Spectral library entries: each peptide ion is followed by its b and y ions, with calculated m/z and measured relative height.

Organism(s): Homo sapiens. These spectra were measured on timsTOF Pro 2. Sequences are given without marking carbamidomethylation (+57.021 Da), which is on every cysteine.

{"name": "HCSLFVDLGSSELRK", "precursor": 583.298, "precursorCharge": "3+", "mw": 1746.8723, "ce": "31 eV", "peak_mz": [298.097, 323.144, 372.679, 388.717, 416.298, 430.192, 445.259, 498.213, 502.772, 545.341, 632.373, 645.281, 719.405, 744.350, 776.426, 801.391, 805.914, 859.377, 889.510, 1004.537, 1103.605], "RelativeIntensity": [5288, 2299, 6436, 10000, 1149, 5059, 2644, 1609, 5171, 2874, 4253, 2874, 1265, 2413, 8276, 1265, 8276, 1379, 7012, 1265, 1494], "ann": ["b2+", "b5++", "b6++", "y7++", "y3+", "b7++", "y8++", "b4+", "y9++", "y4+", "y5+", "b5+", "y6+", "b6+", "y7+", "b14++", "y14++", "b7+", "y8+", "y9+", "y10+"]}

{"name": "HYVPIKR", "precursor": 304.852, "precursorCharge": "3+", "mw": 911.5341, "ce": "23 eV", "peak_mz": [301.130, 400.198, 416.298, 513.351, 612.419], "RelativeIntensity": [4546, 7271, 9639, 10000, 4363], "ann": ["b2+", "b3+", "y3+", "y4+", "y5+"]}

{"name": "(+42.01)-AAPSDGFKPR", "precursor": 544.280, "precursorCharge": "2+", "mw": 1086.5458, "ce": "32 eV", "peak_mz": [272.172, 369.177, 400.267, 547.335, 604.357, 719.383, 806.416, 816.389, 903.468, 974.505], "RelativeIntensity": [2162, 1892, 5405, 4414, 8018, 6758, 5225, 3513, 10000, 901], "ann": ["y2+", "b4+", "y3+", "y4+", "y5+", "y6+", "y7+", "b8+", "y8+", "y9+"]}

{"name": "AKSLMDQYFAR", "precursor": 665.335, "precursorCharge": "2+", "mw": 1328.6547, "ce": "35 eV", "peak_mz": [200.139, 287.171, 393.224, 400.255, 531.296, 556.288, 646.323, 684.346, 774.381, 799.373, 930.414, 1043.498, 1130.530, 1258.625], "RelativeIntensity": [4260, 3044, 2869, 3218, 3391, 4348, 2435, 6523, 4783, 4260, 4175, 9131, 10000, 1826], "ann": ["b2+", "b3+", "y3+", "b4+", "b5+", "y4+", "b6+", "y5+", "b7+", "y6+", "y7+", "y8+", "y9+", "y10+"]}

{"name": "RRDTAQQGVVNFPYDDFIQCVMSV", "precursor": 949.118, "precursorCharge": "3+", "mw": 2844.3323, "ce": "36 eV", "peak_mz": [428.723, 506.768, 556.302, 613.323, 686.858, 874.429, 1005.477, 1062.019, 1126.048, 1206.063, 1255.598, 1321.118], "RelativeIntensity": [3215, 6309, 2976, 8213, 3333, 2500, 10000, 8452, 5835, 5000, 1190, 7739], "ann": ["b7++", "b9++", "b10++", "b11++", "b12++", "b15++", "b17++", "b18++", "b19++", "b20++", "b21++", "b22++"]}

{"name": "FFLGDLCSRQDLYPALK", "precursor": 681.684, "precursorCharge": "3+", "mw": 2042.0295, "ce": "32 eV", "peak_mz": [260.197, 295.144, 428.287, 591.350, 595.830, 675.845, 704.434, 732.387, 789.901, 818.412, 819.461, 874.954, 947.520, 948.488], "RelativeIntensity": [6626, 6504, 6265, 1205, 5303, 3252, 2651, 4700, 3855, 10000, 4939, 6865, 4578, 4458], "ann": ["y2+", "b2+", "y4+", "y5+", "y10++", "y11++", "y6+", "y12++", "y13++", "y14++", "y7+", "y15++", "y8+", "y16++"]}

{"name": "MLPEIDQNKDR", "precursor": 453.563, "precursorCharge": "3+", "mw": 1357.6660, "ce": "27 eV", "peak_mz": [342.185, 388.188, 418.241, 444.730, 509.252, 532.284, 557.778, 660.342, 775.369, 888.453, 1017.496], "RelativeIntensity": [10000, 1642, 6567, 6719, 9702, 6270, 8208, 1493, 1642, 1493, 4031], "ann": ["b3+", "y6++", "y3+", "y7++", "y8++", "y4+", "y9++", "y5+", "y6+", "y7+", "y8+"]}